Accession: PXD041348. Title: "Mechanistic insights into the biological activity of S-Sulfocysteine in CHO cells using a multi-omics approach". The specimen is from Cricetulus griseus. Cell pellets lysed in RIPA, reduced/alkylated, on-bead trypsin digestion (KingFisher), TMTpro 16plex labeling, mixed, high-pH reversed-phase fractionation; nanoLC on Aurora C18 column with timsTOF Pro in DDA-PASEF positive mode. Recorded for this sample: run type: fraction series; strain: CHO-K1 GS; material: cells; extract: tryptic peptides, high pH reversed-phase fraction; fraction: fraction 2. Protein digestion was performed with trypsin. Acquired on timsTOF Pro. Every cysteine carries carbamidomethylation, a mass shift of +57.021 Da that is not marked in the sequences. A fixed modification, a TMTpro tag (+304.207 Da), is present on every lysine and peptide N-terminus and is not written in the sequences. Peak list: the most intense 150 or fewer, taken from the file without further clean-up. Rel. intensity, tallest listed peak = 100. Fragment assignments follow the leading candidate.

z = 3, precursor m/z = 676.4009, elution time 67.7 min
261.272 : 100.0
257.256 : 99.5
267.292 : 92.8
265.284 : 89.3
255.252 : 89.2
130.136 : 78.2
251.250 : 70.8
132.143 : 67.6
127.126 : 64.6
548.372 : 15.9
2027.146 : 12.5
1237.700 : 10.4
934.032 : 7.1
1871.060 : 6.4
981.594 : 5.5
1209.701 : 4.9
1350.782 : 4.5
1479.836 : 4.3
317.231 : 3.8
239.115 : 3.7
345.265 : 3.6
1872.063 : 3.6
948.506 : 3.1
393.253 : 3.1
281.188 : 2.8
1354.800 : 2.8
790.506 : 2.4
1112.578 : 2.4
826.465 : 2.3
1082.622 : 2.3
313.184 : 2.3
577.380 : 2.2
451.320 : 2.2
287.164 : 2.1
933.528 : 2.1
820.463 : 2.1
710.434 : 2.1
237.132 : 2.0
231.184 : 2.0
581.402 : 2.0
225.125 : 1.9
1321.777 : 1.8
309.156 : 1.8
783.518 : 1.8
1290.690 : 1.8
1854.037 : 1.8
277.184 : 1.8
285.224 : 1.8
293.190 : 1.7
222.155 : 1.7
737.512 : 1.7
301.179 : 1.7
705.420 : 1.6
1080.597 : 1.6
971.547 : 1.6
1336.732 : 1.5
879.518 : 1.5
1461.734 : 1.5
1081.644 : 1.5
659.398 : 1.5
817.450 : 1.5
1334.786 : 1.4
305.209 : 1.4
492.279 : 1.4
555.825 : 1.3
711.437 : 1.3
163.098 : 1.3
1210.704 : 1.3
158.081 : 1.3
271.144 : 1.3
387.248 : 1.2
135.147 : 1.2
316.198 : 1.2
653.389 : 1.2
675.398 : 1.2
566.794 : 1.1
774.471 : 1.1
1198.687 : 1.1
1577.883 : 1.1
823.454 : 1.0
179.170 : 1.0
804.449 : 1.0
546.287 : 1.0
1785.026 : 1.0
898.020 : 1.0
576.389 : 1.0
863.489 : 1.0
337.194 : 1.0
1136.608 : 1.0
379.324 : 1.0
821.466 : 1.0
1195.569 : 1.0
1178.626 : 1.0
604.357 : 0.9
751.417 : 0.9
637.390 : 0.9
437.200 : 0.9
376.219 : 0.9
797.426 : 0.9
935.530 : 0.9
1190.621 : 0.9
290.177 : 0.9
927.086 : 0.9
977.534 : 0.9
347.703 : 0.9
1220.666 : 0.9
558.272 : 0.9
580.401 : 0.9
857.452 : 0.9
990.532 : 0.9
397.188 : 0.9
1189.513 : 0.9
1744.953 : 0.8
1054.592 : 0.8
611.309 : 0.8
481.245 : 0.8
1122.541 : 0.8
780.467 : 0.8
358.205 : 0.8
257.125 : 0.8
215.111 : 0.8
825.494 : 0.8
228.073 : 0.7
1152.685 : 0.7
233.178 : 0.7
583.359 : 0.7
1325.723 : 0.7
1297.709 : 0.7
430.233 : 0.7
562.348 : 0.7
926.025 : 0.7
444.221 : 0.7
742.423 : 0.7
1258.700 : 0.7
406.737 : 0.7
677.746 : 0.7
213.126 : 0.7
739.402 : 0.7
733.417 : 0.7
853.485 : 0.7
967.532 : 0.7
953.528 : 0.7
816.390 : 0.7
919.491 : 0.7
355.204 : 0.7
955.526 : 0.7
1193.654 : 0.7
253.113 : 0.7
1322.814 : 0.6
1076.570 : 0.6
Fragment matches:
m/z 130.136: reporter
m/z 132.143: reporter
m/z 127.126: reporter
m/z 548.372: y2
m/z 1237.700: b5
m/z 981.594: b3
m/z 1209.701: a5
m/z 1350.782: b6
m/z 1479.836: b7
m/z 790.506: y4
m/z 451.320: y1
m/z 1290.690: y8
m/z 737.512: b1
m/z 659.398: y3-H2O
m/z 1210.704: a5 isotope
m/z 135.147: reporter
m/z 1220.666: b5-NH3
Possible peptides:
  KEDQQLEPK, 90%
Chemical formula: C71[13C]21H154N16[15N]6O27
Observed mass: 2026.181 Da
Residues the ladder does not order: E2-D3